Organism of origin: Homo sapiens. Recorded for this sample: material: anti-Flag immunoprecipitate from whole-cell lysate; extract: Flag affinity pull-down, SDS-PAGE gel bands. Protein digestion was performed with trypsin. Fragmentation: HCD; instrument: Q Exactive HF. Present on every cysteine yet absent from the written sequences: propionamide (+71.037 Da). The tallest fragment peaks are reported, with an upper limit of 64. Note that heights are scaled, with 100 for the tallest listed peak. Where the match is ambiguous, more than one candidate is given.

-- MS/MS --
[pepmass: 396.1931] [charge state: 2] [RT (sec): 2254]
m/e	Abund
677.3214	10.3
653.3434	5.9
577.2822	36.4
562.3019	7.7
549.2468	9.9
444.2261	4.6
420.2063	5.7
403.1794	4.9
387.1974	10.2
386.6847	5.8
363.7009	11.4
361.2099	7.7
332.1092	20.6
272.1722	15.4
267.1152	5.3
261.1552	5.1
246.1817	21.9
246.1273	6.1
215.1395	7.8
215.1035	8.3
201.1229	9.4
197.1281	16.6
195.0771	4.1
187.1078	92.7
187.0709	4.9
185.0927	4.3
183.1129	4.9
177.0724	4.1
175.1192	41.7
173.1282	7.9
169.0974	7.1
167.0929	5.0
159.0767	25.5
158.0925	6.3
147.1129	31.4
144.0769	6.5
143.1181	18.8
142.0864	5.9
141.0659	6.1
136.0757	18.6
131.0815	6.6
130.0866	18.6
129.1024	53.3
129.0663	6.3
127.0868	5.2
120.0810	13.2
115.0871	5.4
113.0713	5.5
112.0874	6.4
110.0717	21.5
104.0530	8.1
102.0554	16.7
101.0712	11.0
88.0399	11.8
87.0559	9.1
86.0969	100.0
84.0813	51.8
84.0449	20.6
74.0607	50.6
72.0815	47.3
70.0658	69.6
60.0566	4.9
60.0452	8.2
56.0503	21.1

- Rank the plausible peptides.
  DVTDDVK (good, 90%)

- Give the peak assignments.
  72.0815 is imm(V), 74.0607 is imm(T), 84.0813 is imm(K-NH3), 88.0399 is a1, 129.1024 is y1-H2O, 130.0866 is y1-NH3, 147.1129 is y1, 187.1078 is a2, 215.1035 is b2, 246.1817 is y2, 332.1092 is internal-TDD, 361.2099 is y3, 577.2822 is y5

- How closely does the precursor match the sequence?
  The theoretical value, m/z 396.1927, yields a relative error of +1.0 ppm.

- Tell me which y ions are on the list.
  y1, y2, y3 and y5.

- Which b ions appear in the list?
  b2.

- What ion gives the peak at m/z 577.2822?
  m/z 577.2822 corresponds to y5, i.e. the last 5 residues (TDDVK), charge 1+.